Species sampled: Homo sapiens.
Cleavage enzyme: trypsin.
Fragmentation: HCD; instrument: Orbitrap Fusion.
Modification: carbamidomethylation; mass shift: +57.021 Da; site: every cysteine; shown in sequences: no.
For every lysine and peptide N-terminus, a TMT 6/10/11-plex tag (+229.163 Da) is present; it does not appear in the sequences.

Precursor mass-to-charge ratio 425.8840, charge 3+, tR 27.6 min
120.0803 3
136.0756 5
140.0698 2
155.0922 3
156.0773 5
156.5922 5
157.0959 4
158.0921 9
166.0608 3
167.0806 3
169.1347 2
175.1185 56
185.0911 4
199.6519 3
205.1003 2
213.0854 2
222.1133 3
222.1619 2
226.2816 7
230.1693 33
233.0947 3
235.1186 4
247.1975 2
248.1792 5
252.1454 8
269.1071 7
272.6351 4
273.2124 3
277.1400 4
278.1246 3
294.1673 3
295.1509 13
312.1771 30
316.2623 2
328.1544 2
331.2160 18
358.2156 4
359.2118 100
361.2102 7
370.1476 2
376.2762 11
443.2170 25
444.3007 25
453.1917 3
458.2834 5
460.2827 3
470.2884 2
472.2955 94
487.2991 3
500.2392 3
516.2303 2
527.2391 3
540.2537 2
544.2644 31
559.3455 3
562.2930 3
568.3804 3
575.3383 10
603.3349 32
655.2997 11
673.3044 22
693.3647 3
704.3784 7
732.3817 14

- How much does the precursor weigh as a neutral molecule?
  Mass (neutral) 1274.630 Da, computed as (m/z − 1.00728) × 3.

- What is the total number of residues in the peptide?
  The peptide is 8 residues long.

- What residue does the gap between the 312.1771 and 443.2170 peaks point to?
  The spacing comes out at 131.0399. That corresponds to methionine (M), residue mass 131.0405.

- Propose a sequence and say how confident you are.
  ELMETMHR (confidence 0.99)

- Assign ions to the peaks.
  156.59	y2++
158.09	y1-NH3
175.12	y1
205.10	int(TM-CO)
222.11	y3++
230.17	cleaved tag
233.09	int(TM)
269.11	int(MH)
272.64	y4++
294.17	y2-H2O
295.15	y2-NH3
312.18	y2
328.15	y5-H2O++
331.22	a1
359.21	b1
443.22	y3
444.30	a2
472.30	b2
527.24	y4-NH3
544.26	y4
575.34	a3
603.33	b3
655.30	y5-H2O
673.30	y5
704.38	a4
732.38	b4

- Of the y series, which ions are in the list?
  y1, y2, y3, y4 and y5.

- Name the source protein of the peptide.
  Vacuolar protein sorting-associated protein 28 homolog (VPS28, Q9UK41), residues 159 to 166.